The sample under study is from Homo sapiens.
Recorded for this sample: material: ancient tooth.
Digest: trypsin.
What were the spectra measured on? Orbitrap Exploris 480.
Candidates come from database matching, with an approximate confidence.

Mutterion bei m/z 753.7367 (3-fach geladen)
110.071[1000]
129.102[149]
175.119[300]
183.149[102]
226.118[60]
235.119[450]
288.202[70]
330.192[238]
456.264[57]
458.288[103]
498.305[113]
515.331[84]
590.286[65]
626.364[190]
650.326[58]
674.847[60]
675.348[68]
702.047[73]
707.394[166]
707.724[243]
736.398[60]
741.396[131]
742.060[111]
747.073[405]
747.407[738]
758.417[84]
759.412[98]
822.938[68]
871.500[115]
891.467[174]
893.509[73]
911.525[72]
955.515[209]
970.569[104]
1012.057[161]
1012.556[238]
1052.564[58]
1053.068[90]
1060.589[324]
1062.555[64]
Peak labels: nothing assigned
Interpretation: none found